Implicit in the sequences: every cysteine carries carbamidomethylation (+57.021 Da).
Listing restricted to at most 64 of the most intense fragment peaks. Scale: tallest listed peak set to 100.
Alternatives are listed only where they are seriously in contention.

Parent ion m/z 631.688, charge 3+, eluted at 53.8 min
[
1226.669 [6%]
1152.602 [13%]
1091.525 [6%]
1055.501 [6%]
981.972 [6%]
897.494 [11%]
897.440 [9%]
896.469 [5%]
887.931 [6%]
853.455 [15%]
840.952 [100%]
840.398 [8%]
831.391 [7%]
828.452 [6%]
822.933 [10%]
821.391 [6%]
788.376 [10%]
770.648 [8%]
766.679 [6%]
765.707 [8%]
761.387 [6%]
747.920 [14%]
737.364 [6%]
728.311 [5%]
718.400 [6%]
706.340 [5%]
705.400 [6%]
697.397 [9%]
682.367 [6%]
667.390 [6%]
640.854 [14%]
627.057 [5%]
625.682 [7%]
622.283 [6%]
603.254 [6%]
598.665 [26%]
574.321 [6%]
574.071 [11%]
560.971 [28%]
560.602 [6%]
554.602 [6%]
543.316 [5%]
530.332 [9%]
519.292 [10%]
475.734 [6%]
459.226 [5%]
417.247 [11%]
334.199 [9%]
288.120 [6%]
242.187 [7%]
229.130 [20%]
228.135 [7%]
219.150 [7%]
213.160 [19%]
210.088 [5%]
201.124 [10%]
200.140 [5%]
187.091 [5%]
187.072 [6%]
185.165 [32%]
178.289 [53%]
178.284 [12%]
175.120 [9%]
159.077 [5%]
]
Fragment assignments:
ion	m/z
y1	175.120
y3	417.247
y4	530.332
y5	667.390
y5²⁺	334.199
y7	853.455
y9²⁺	519.292
y10	1152.602
y11²⁺	640.854
y12²⁺	697.397
y13²⁺	747.920
y15²⁺	840.952
y15³⁺	560.971
y16²⁺	897.494
y16³⁺	598.665
b2	213.160
b12	1226.669
b13²⁺	682.367
a2	185.165
a3	242.187
precursor-H2O³⁺	625.682
internal GE-CO	159.077
internal GE	187.072
internal GET	288.120
Rank 1: VLGETIKDALGEHILER (prob. 0.99)
Monoisotopic mass: 1892.0367 Da
Matched intensity: 54%
Bond coverage: 12 of 16
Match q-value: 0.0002
Protein: Phosphoenolpyruvate carboxylase (ppc, Q8X743)
Position in protein: 18-34
Measured neutral mass: 1892.042 Da

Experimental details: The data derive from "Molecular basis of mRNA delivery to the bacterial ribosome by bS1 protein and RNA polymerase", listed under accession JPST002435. The sample derives from Escherichia coli. Experimental condition: fraction: peptide SEC fraction 8. enzyme=trypsin. Setup: Orbitrap Fusion Lumos, HCD.